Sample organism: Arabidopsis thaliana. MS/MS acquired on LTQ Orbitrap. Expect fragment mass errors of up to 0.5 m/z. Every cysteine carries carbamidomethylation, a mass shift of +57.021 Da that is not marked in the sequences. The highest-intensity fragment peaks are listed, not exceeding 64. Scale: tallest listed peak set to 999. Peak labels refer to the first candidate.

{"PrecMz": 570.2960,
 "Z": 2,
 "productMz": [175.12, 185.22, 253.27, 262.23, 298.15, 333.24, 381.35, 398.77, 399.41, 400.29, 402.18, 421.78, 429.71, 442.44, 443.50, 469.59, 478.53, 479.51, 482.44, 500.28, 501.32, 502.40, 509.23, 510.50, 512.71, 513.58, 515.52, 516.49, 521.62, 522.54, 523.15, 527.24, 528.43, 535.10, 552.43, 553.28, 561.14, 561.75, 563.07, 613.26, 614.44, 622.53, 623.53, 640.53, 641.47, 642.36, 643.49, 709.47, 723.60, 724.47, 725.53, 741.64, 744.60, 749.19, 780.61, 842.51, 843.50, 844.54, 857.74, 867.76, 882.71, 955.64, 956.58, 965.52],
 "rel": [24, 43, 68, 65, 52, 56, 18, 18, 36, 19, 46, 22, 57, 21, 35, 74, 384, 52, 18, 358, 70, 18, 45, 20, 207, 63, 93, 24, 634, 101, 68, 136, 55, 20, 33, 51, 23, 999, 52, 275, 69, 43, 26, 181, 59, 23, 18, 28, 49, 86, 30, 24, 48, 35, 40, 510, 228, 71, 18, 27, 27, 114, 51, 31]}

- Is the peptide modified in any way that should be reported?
  Yes, the peptide carries phosphorylation on S7.

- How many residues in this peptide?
  It contains 10 residues.

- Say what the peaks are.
  y1+ +R	175.12
y2+ +S	262.23
y3+ +A	333.24
y4+ +S(ph)	500.28
y5+ +I	613.26
y7+ +TQ	842.51
y8+ +L	955.64
y8++	478.53
b2+ +AL	185.22
b4+ +LT	399.41
b5+ +Q	527.24
b6+ +I	640.53
b9+ +S(ph)AS	965.52
y4-H3PO4+	402.18
y5-H3PO4+	515.52
y6-H3PO4+	643.49
y6-NH3+	724.47
y7-H3PO4+	744.60
y8-H3PO4+	857.74
b4-H2O+	381.35
b6-H2O+	622.53
b7-H3PO4+	709.47
b8-H3PO4+	780.61
b9-H3PO4+	867.76
parent-H3PO4++	521.62
parent-H2O++	561.75
y4+ isotope	501.32
y5-H3PO4+ isotope	516.49
b5+ isotope	528.43
y5+ isotope	614.44
b6+ isotope	641.47
y6-NH3+ isotope	725.53
y7+ isotope	843.50
y8+ isotope	956.58

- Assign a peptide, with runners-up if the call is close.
  ALLTQIS(ph)ASR (0.95)

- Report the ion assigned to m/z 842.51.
  Ion: y7+. m/z: 842.51. Corresponds to the last 7 residues (TQISASR), charge 1+.

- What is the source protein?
  Myosin-binding protein 1 (MYOB1, F4HXQ7), residues 819 to 828.

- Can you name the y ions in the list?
  y1, y2, y3, y4, y5, y7 and y8.